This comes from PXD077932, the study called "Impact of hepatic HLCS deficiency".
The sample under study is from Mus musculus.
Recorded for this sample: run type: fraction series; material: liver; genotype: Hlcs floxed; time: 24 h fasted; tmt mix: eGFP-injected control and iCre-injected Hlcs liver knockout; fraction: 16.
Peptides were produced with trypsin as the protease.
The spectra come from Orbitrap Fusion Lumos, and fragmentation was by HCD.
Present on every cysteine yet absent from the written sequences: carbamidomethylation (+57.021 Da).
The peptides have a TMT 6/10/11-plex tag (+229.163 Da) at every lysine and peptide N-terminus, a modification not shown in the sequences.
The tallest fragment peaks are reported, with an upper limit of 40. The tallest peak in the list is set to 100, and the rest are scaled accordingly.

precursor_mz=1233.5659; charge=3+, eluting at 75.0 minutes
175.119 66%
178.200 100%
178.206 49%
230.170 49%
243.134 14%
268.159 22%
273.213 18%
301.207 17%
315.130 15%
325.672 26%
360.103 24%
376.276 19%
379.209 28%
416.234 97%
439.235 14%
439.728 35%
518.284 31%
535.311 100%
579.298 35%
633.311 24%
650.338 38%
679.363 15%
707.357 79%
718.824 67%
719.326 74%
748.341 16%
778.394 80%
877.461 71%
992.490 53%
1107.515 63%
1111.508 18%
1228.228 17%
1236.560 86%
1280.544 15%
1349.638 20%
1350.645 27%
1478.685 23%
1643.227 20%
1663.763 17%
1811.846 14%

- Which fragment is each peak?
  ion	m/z
y4	535.311
b2	416.234
b9	1236.560
b5	778.394
b4	707.357
y12^2+ isotope	719.326
b6	877.461
y12^2+	718.824
y1	175.119
b8	1107.515
b7	992.490
tag ion	230.170
y5	650.338
b3	579.298
y7^2+	439.728
y4-17	518.284
b10 isotope	1350.645
y5^2+	325.672
y5-17	633.311
DDE internal	360.103
b11	1478.685
y4^2+	268.159
b10	1349.638
a1	273.213
b1	301.207
b13	1663.763
y6-17	748.341
EAN internal	315.130
a4	679.363
EI internal	243.134

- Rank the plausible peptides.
  ADYQAVDDEIEANIEEIDANEEDIDDGFRR (very strong, 99%)

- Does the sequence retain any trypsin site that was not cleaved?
  Cleavage did not occur after R29; the total is 1.

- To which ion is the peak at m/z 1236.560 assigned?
  Peak at m/z 1236.560, assigned b9: the first 9 residues (ADYQAVDDE), charge 1+.